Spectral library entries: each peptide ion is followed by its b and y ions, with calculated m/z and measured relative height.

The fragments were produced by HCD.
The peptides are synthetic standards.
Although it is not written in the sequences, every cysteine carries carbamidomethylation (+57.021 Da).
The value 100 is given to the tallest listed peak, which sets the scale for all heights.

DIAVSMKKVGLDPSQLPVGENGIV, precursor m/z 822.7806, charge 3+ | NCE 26
(118.086 11) [y1+];
(229.118 21) [b2+];
(231.170 12) [y2+];
(300.155 45) [b3+];
(399.224 20) [b4+];
(486.256 9) [b5+];
(588.299 4) [y6+];
(617.296 4) [b6+];
(629.347 23) [b12++];
(721.390 4) [b14++];
(784.420 25) [y8+];
(785.419 25) [b15++];
(841.961 75) [b16++];
(890.487 5) [b17++];
(897.504 4) [y9+];
(940.021 48) [b18++];
(968.532 14) [b19++];
(1033.054 23) [b20++];
(1090.075 12) [b21++];
(1118.586 100) [b22++];
(1142.660 4) [b11+];
(1175.128 4) [b23++];
(1257.687 12) [b12+]

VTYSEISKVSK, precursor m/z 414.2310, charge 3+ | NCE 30
(147.113 10) [y1+];
(201.123 23) [b2+];
(234.145 20) [y2+];
(331.216 2) [y6++];
(333.213 13) [y3+];
(395.737 2) [y7++];
(439.253 28) [y8++];
(461.308 11) [y4+];
(520.785 32) [y9++];
(548.340 44) [y5+];
(571.309 20) [y10++];
(661.424 43) [y6+];
(790.467 36) [y7+];
(877.499 100) [y8+];
(1040.562 2) [y9+]

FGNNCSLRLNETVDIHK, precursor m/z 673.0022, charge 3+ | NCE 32
(147.113 25) [y1+];
(205.097 45) [b2+];
(284.172 77) [y2+];
(319.140 23) [b3+];
(397.256 60) [y3+];
(433.183 8) [b4+];
(475.219 7) [b8++];
(512.283 23) [y4+];
(611.351 22) [y5+];
(612.838 25) [y10++];
(669.380 21) [y11++];
(712.399 24) [y6+];
(712.896 56) [y12++];
(792.912 55) [y13++];
(810.875 10) [b14++];
(841.441 43) [y7+];
(849.933 39) [y14++];
(906.955 44) [y15++];
(935.465 98) [y16++];
(935.947 100) [b16++]

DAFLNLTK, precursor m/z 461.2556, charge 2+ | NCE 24
(147.113 7) [y1+];
(187.071 49) [b2+];
(248.160 12) [y2+];
(334.140 18) [b3+];
(361.245 6) [y3+];
(368.224 39) [y6++];
(403.742 3) [y7++];
(447.224 2) [b4+];
(475.287 39) [y4+];
(588.372 77) [y5+];
(674.351 1) [b6+];
(735.440 100) [y6+];
(806.477 1) [y7+]

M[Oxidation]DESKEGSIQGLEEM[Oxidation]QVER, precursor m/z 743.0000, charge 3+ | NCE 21
(175.119 33) [y1+];
(263.070 11) [b2+];
(304.162 44) [y2+];
(392.112 11) [b3+];
(403.230 22) [y3+];
(404.187 11) [y6++];
(468.708 22) [y7++];
(525.250 11) [y8++];
(531.289 22) [y4+];
(553.761 22) [y9++];
(561.243 67) [b10++];
(589.753 67) [b11++];
(617.790 44) [y10++];
(646.295 56) [b12++];
(678.324 33) [y5+];
(710.817 56) [b13++];
(775.338 22) [b14++];
(807.367 67) [y6+];
(848.856 11) [b15++];
(912.885 22) [b16++];
(918.444 22) [y16++];
(936.409 100) [y7+];
(962.419 22) [b17++];
(982.965 11) [y17++];
(993.419 44) [b9+];
(1026.940 22) [b18++];
(1049.493 11) [y8+];
(1106.515 67) [y9+];
(1121.478 22) [b10+];
(1178.499 11) [b11+]

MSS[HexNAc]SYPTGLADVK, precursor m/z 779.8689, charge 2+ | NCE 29
(147.113 2) [y1+];
(219.080 7) [b2+];
(246.181 6) [y2+];
(361.208 3) [y3+];
(400.729 5) [y8++];
(432.245 6) [y4+];
(482.261 4) [y9++];
(545.329 3) [y5+];
(602.351 8) [y6+];
(703.398 3) [y7+];
(800.451 100) [y8+];
(963.515 14) [y9+];
(1050.547 11) [y10+]

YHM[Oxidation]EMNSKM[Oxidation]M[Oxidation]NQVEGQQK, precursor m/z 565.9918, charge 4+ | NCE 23
(147.113 2) [y1+];
(295.151 3) [y5++];
(301.130 3) [b2+];
(344.685 4) [y6++];
(408.714 2) [y7++];
(455.165 2) [b7++];
(460.251 22) [y4+];
(482.515 21) [b11+++];
(525.202 55) [b12+++];
(558.224 11) [b13+++];
(589.294 100) [y5+];
(601.239 2) [b14+++];
(666.248 7) [b10++];
(688.362 34) [y6+];
(723.269 19) [b11++];
(787.299 45) [b12++];
(816.421 2) [y7+];
(836.833 6) [b13++]